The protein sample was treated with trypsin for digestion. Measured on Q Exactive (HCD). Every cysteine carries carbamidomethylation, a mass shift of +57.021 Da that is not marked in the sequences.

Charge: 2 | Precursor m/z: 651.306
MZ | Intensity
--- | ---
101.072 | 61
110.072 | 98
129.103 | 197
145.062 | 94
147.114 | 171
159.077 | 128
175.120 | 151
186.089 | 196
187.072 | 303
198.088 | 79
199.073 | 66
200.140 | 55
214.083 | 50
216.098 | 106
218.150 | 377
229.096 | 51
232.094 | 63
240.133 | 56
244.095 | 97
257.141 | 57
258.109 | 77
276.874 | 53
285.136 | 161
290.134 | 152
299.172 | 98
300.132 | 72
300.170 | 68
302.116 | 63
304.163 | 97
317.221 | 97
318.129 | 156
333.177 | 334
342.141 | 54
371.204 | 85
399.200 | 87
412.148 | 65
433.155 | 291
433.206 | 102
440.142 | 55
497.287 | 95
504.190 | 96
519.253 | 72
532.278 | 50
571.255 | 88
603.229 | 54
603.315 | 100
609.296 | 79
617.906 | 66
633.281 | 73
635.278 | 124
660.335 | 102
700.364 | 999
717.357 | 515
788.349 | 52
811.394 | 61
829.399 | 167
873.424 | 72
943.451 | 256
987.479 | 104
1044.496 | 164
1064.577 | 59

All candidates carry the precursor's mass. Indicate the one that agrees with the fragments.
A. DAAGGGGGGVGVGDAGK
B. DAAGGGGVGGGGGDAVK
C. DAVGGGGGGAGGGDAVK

Selected: B, DAAGGGGVGGGGGDAVK.

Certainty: high
Peak identities: 147.114 y1 | 317.221 y3 | 603.315 y7 | 660.335 y8 | 717.357 y9 | 987.479 y13 | 187.072 b2 | 258.109 b3 | 129.103 y1-H2O | 159.077 a2 | 186.089 int(AGG) | 229.096 int(GGGG) | 244.095 int(GDA)